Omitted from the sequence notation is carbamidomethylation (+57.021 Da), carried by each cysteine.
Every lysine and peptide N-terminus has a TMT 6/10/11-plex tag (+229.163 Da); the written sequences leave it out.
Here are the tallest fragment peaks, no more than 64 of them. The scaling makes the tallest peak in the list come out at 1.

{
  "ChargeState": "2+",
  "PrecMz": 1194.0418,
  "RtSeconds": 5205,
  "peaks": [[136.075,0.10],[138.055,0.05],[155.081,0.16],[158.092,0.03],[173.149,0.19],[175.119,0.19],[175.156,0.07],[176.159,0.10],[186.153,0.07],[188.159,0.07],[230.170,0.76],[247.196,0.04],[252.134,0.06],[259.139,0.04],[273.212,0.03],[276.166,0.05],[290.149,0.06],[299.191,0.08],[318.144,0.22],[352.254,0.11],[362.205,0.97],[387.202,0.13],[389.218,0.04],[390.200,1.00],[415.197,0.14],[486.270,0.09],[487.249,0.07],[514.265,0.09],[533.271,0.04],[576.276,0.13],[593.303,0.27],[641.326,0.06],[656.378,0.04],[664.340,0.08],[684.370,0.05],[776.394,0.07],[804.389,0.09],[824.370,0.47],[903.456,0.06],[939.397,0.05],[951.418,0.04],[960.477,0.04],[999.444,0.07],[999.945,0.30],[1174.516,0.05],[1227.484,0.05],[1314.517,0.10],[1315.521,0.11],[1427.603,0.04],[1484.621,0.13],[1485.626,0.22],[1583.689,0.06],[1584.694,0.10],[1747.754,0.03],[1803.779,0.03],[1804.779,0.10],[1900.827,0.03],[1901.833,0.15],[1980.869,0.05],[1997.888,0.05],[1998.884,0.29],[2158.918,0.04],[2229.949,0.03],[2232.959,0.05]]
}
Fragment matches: 175.119 is y1, 276.166 is y2, 593.303 is y5, 664.340 is y6, 824.370 is y7, 939.397 is y8, 1227.484 is y10, 1314.517 is y11, 1427.603 is y12, 1484.621 is y13, 1583.689 is y14, 1803.779 is y16, 1900.827 is y17, 1997.888 is y18, 999.444 is y18^2+, 390.200 is b1, 487.249 is b2, 641.326 is b4, 804.389 is b5, 903.456 is b6, 960.477 is b7, 158.092 is y1-NH3, 259.139 is y2-NH3, 576.276 is y5-NH3, 1980.869 is y18-NH3, 362.205 is a1, 776.394 is a5, 155.081 is int. PG, 252.134 is int. PPG, 318.144 is int. PGY, 415.197 is int. PPGY, 514.265 is int. PPGYV, 136.075 is Imm-Y, 230.170 is whole tag, 1315.521 is y11 M+1, 1485.626 is y13 M+1, 1584.694 is y14 M+1
Leading candidate: CPPGYVGLSCQDCAPGYTR (99%)
Modifications: only the fixed ones; Formula: C98[13C]4H156N27[15N]O32S3; Explained intensity: 73%; Cleavages seen: 15 of 18; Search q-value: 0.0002; Protein: Basement membrane-specific heparan sulfate proteoglycan core protein (Hspg2, Q05793); Protein positions: 1532-1550; Protein's organism: Mus musculus

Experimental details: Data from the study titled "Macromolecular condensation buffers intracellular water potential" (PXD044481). The sample comes from Mus musculus. Protein digestion was performed with trypsin. Instrument: Q Exactive; fragmentation: HCD.